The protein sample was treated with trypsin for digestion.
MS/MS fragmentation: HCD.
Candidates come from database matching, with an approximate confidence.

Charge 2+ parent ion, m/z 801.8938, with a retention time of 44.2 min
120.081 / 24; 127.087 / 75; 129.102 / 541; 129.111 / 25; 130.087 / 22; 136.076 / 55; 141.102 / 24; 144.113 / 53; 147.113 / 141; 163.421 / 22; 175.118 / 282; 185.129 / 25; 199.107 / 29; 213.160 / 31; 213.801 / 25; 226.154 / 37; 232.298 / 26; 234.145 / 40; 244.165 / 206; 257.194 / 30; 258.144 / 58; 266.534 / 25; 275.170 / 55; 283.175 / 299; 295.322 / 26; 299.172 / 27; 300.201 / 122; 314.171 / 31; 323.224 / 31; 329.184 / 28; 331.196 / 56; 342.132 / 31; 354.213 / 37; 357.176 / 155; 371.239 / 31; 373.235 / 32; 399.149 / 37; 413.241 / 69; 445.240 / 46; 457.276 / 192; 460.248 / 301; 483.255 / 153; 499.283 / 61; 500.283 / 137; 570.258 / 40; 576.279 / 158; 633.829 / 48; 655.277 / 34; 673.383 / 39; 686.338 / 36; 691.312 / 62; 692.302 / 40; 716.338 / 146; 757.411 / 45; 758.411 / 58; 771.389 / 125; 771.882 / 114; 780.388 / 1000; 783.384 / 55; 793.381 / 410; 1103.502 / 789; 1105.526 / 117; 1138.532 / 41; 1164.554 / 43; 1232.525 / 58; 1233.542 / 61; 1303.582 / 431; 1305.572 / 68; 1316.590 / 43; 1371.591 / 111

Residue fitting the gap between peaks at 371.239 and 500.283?
The residue mass of glutamate (E) is 129.043, which matches the gap of 129.044.

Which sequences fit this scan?
1. [+43.0058]-KKAEPSEVDMNSPK 98%

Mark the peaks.
ion	m/z
y_1	147.113
y_2	244.165
y_3	331.196
y_4	445.240
y_5	576.279
y_6	691.312
y_10	1103.502
y_11	1232.525
y_12	1303.582
y_13++	716.338
b_2	300.201
b_3	371.239
b_4	500.283
y_1-H2O	129.102
y_1-NH3	130.087
y_2-H2O	226.154
y_3-NH3	314.171
b_2-NH3	283.175
b_3-NH3	354.213
b_4-NH3	483.255
a_1	144.113
parent-NH3++	793.381
KAE internal	329.184